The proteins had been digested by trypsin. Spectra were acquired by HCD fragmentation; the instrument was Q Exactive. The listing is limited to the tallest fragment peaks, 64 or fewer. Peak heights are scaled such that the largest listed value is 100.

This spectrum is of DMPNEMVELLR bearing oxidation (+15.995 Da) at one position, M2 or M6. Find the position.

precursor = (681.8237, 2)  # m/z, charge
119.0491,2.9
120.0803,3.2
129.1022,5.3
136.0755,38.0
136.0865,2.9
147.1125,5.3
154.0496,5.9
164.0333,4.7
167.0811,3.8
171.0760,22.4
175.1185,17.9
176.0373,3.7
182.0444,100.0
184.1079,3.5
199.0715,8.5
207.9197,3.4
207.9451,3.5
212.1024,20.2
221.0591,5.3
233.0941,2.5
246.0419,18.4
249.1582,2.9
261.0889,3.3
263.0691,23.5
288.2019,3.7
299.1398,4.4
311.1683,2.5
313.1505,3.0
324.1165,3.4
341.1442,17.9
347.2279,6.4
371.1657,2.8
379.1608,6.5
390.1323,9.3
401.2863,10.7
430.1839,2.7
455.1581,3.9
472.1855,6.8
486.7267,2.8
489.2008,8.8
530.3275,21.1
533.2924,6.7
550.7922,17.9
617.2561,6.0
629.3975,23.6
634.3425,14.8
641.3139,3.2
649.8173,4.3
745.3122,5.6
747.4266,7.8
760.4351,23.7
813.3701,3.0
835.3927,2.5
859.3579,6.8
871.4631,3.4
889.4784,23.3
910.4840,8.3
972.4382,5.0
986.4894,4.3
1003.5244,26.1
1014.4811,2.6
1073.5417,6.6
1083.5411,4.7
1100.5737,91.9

The fragment evidence, y6 at 760.4351, y8 at 1003.5244 and y9 at 1100.5737, agrees with M2 but not with M6. The peptide is DM[+15.9949]PNEMVELLR, with the modification on M2.

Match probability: 0.99
Peak labels: y1 +R at 175.1185, y2 +L at 288.2019, y3 +L at 401.2863, y4 +E at 530.3275, y5 +V at 629.3975, y6 +M at 760.4351, y7 +E at 889.4784, y8 +N at 1003.5244, y9 +P at 1100.5737, y9²⁺ at 550.7922, b2 +DM[+15.9949] at 263.0691, y7-H2O at 871.4631, y8-NH3 at 986.4894, y9-NH3 at 1083.5411, b2-CH4SO at 199.0715, internal PN-CO at 184.1079, internal PN at 212.1024, internal EM-CO at 233.0941, internal EM at 261.0889, internal PNE at 341.1442, internal PNEM at 472.1855, internal EMVE at 489.2008